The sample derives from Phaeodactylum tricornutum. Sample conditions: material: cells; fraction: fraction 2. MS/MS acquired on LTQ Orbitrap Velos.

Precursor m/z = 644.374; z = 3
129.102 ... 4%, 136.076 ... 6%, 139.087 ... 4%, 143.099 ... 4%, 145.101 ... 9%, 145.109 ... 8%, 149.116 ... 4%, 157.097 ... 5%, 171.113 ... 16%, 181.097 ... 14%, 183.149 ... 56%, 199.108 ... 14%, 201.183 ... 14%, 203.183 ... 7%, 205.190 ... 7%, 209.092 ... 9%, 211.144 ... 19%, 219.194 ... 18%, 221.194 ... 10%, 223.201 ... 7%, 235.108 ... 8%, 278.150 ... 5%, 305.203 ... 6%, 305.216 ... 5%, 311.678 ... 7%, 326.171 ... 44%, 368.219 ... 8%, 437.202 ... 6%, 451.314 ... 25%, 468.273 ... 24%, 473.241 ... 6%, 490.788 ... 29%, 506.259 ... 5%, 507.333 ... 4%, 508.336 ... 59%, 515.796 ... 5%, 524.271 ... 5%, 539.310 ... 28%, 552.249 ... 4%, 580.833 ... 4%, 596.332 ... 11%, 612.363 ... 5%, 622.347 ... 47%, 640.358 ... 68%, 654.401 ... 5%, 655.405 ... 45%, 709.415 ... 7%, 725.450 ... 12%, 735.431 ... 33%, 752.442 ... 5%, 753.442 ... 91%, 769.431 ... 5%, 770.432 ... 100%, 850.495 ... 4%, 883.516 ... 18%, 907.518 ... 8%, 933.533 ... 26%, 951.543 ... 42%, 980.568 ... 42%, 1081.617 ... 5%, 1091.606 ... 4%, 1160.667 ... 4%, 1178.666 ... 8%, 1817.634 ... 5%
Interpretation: [+304.2054]-YATLPTPIDFGK[+304.2054], probability 99%
Modified residues: an iTRAQ 8-plex tag on the N-terminus and an iTRAQ 8-plex tag on K12
Molecular formula: C77[13C]14H143N19[15N]2O24
Theoretical neutral mass: 1930.1025 Da
Order taken from the database: none
Assignments:
136.076	immonium Y
171.113	internal PT-CO
181.097	internal PT-H2O
183.149	internal LP-CO
199.108	internal PT
211.144	internal LP
305.216	cleaved tag
326.171	internal PID
451.314	y1+
468.273	b1+
473.241	internal PIDF
490.788	y6++
508.336	y2+
524.271	internal PTPID
539.310	b2+
580.833	y8-H2O++
612.363	a3+
622.347	b3-H2O+
640.358	b3+
655.405	y3+
725.450	a4+
735.431	b4-H2O+
753.442	b4+
770.432	y4+
850.495	b5+
883.516	y5+
933.533	b6-H2O+
951.543	b6+
980.568	y6+
1081.617	y7+
1160.667	y8-H2O+
1178.666	y8+